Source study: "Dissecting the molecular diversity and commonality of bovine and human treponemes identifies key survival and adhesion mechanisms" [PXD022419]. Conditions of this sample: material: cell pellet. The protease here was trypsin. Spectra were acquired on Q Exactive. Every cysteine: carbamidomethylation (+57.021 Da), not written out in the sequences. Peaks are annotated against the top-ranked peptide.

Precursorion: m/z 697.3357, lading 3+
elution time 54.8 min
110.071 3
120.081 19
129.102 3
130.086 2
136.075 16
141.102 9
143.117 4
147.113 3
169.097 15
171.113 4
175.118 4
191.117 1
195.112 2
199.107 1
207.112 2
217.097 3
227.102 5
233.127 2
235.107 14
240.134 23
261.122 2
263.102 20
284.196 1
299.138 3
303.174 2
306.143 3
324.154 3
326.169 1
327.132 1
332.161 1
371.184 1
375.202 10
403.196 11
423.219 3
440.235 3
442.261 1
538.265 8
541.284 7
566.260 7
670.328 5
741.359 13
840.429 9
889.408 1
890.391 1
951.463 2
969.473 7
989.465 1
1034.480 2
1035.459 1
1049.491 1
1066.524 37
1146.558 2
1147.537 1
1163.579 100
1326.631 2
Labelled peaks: y1+ = 175.118; y2+ = 303.174; y3+ = 440.235; y4+ = 541.284; y5+ = 670.328; y6+ = 741.359; y6++ = 371.184; y7+ = 840.429; y8+ = 969.473; y9+ = 1066.524; y10+ = 1163.579; y11+ = 1326.631; b2+ = 263.102; y8-H2O+ = 951.463; y9-NH3+ = 1049.491; y10-NH3+ = 1146.558; a2+ = 235.107; internal PA-CO = 141.102; internal VA-CO = 143.117; internal PA = 169.097; internal VA = 171.113; internal PP = 195.112; internal PE-CO = 199.107; internal PE = 227.102; internal YP-CO = 233.127; internal PAA = 240.134; internal YP = 261.122; internal YY-CO = 299.138; internal AAY = 306.143; internal PPE = 324.154; internal PEV = 326.169; internal YY = 327.132; internal PAAY = 403.196; internal PPEV = 423.219; internal PAAYY = 566.260; Imm-H = 110.071; Imm-F = 120.081; Imm-Y = 136.075
Shortlist:
1) FDVPAAYYPPEVAETHQR (0.99)
Elemental formula: C96H136N24O29
Mass error: -2.5 ppm
Matched intensity: 89%
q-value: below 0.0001
Protein: Alpha-2-macroglobulin domain-containing protein (HMPREF9195_01660, A0AA87NR55)
Precursor neutral mass: 2088.985 Da
Residues the ladder does not order: F1-D2, V3-Y7